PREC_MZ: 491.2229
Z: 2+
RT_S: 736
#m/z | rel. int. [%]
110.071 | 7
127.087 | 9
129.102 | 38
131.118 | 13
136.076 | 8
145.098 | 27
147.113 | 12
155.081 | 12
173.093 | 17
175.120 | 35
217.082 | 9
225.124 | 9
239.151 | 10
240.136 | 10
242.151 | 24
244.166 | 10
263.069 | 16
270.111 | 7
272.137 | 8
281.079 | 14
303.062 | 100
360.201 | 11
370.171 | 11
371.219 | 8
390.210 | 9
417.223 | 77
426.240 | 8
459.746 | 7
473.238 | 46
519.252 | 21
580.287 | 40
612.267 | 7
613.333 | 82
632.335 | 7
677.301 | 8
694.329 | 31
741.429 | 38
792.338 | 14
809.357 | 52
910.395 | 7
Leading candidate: ATDNYGANR
Conf.: 0.99
PTMs: none
Chemical formula: C39H60N14O16
Mass error: +0.1 ppm
Bonds covered: 6 of 8
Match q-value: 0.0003
Protein: Isocitric dehydrogenase subunit beta (Idh3b, Q9VD58)
Residues: 29-37
Species: Drosophila melanogaster
Observed mass: 980.431 Da
Residues whose order the peaks leave open: A1-T2, A7-N8
Assignments:
ion	m/z
Imm-Y	136.076
a2	145.098
b2-18	155.081
b2	173.093
y1	175.120
internal-TD	217.082
b3-18	270.111
y2-17	272.137
y3	360.201
y4	417.223
y5	580.287
y6-17	677.301
y6	694.329
y7-17	792.338
y7	809.357

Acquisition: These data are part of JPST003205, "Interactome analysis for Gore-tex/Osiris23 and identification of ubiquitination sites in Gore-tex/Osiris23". The sample was obtained from Drosophila melanogaster. The sample: strain: Schneider 2 (S2) cells; material: cultured cells; medium: Sf-900II serum-free medium. The sample was digested using trypsin.